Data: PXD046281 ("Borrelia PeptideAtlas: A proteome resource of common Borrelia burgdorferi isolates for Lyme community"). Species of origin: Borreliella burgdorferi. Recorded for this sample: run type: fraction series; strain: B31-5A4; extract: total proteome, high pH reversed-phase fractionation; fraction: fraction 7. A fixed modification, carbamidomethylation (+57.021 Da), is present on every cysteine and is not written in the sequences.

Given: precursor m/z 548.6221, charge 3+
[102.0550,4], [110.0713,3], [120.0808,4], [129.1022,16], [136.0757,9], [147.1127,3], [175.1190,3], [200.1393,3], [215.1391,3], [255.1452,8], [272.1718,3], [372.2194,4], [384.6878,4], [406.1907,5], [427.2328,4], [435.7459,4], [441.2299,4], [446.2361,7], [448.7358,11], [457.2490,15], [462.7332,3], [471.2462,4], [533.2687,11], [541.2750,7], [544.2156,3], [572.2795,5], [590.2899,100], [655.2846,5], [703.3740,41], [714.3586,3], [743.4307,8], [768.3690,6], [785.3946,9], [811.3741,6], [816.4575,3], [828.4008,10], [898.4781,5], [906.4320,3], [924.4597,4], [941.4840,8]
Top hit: [Acetyl]-IKHEYN[Deamidated]ILGSSSPR, 85% / [Acetyl]-IKHEYNILGSSSPR with an M+1 precursor, 5%
The extra dalton could be deamidation or an isotope peak.
Molecular formula: C72H114N20O24
Calculated mass: 1642.8315 Da
Precursor mass error: +7.9 ppm
Precursor neutral mass: 1642.844 Da
Stretches of unproven order: I1-N6
Explained peaks (top candidate):
| m/z | ion |
|---|---|
| 175.1190 | y1 |
| 272.1718 | y2 |
| 446.2361 | y4 |
| 533.2687 | y5 |
| 590.2899 | y6 |
| 703.3740 | y7 |
| 816.4575 | y8 |
| 255.1452 | y2-NH3 |
| 572.2795 | y6-H2O |
| 102.0550 | imm(E) |
| 110.0713 | imm(H) |
| 136.0757 | imm(Y) |